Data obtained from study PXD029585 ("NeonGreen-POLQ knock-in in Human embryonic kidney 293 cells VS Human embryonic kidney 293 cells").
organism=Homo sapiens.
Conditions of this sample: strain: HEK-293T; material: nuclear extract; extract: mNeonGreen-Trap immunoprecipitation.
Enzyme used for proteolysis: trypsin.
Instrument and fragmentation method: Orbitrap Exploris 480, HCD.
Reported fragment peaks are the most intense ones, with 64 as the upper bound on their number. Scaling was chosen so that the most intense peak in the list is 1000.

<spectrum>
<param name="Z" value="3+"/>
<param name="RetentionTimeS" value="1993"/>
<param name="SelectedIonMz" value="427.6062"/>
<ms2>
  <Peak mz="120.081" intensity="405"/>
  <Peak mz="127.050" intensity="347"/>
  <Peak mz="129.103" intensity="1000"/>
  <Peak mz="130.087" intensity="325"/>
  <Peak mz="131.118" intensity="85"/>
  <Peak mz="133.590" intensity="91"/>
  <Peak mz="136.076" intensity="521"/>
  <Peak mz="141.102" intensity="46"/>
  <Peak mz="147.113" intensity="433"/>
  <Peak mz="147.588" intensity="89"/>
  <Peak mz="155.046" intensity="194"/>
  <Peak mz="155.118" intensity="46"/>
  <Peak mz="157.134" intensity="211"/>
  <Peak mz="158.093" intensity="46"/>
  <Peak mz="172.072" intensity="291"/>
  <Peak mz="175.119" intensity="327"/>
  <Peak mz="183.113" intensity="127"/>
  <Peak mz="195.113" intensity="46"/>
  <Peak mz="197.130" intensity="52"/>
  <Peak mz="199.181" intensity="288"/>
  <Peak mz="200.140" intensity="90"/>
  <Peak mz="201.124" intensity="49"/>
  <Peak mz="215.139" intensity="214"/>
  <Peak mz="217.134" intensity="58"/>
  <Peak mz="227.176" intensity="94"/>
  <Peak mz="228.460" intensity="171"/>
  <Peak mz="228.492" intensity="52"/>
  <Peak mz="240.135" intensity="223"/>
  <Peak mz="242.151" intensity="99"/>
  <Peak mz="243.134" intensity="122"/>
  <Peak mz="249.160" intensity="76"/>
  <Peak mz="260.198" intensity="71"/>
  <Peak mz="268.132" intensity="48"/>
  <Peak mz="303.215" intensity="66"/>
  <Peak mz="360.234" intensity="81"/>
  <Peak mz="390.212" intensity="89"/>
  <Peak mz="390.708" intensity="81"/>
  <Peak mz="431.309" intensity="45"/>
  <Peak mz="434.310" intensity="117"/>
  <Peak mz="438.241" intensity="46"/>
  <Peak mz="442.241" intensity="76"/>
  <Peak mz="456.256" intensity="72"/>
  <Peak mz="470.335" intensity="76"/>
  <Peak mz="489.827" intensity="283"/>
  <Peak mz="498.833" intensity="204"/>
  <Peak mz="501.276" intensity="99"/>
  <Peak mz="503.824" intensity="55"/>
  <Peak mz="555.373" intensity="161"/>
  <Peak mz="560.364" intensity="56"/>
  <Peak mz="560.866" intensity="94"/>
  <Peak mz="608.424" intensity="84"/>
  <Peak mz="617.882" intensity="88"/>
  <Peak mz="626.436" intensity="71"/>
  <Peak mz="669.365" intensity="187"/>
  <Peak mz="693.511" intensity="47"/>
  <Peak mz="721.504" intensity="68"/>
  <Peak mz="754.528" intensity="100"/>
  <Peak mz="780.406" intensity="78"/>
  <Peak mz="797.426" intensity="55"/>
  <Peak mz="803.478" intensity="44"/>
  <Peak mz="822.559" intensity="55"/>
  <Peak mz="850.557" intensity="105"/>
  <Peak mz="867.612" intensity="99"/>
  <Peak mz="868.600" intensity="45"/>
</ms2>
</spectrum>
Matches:
1. GNIELKRPLIK (prob. 0.99)
Monoisotopic mass: 1279.7976 Da | Precursor error: -0.7 ppm | Share of listed intensity explained: 38% | Backbone bonds with an ion: 8 of 10 | Source protein: Kinesin-like protein KIFC1 (KIFC1, Q9BW19) | Taxon: Homo sapiens | Measured neutral mass: 1279.797 Da | Order not shown by the fragments: G1-N2, P8-L9
Annotated peaks:
129.10 y1-H2O
130.09 y1-NH3
147.11 y1
155.05 b2-NH3
172.07 b2
260.20 y2
268.13 b3-NH3
434.31 y7++
470.34 y4
489.83 y8-H2O++
498.83 y8++
555.37 y9++
626.44 y5
754.53 y6
867.61 y7